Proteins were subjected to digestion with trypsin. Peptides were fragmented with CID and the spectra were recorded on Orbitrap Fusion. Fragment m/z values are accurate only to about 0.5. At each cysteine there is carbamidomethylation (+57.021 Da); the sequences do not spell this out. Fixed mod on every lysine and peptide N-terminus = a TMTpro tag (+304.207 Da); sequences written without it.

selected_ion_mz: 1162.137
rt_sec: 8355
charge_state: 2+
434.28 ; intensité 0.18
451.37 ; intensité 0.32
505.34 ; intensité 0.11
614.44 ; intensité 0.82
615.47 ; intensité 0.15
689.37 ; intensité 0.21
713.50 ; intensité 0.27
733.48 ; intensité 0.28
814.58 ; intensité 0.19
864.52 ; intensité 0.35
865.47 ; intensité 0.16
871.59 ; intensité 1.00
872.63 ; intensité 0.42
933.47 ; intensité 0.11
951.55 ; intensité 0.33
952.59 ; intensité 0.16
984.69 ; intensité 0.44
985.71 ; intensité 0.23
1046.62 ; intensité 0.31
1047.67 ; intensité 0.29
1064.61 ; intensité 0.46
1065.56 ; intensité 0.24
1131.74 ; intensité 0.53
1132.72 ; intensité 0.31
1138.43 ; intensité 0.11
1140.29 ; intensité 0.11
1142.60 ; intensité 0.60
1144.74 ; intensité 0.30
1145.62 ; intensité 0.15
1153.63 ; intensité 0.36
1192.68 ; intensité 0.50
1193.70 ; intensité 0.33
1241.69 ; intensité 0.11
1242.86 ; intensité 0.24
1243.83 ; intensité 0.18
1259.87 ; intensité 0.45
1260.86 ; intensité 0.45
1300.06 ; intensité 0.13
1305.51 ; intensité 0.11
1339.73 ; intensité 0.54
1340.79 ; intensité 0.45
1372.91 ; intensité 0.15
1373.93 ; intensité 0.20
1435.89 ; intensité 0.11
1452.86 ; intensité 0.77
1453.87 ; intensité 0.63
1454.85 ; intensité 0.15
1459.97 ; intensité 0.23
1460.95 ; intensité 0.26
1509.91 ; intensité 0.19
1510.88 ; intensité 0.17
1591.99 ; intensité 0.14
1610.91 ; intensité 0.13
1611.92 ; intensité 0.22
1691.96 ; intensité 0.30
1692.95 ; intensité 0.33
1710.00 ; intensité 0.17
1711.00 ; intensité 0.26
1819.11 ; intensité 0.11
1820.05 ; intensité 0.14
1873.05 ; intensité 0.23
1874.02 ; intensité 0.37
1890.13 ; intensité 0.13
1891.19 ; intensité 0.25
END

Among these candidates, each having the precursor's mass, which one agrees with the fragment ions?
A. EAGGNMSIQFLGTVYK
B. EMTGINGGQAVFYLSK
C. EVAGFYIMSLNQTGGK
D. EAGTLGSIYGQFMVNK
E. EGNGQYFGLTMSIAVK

A, peptide EAGGNMSIQFLGTVYK.

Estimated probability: 0.99
What each peak is: 871.59 y5 | 614.44 y2 | 1452.86 b11 | 1453.87 b11 isotope | 1339.73 b10 | 1131.74 y7 | 1192.68 b9 | 1064.61 b8 | 1259.87 y8 | 1340.79 b10 isotope | 984.69 y6 | 872.63 y5 isotope | 864.52 b6 | 1692.95 b14-H2O isotope | 951.55 b7 | 1193.70 b9 isotope | 451.37 y1 | 1046.62 b8-H2O | 1132.72 y7 isotope | 1691.96 b14-H2O | 733.48 b5 | 713.50 y3 | 1242.86 y8-NH3 | 1065.56 b8 isotope | 1873.05 b15 | 985.71 y6 isotope | 1459.97 y10 | 1509.91 b12 | 814.58 y4 | 434.28 b1 | 1243.83 y8-NH3 isotope | 1510.88 b12 isotope | 1710.00 b14 | 952.59 b7 isotope | 865.47 b6 isotope | 1372.91 y9 | 615.47 y2 isotope | 1820.05 y14 isotope | 1610.91 b13 | 1890.13 y15 | 505.34 b2 | 933.47 b7-H2O | 1435.89 b11-NH3 | 1819.11 y14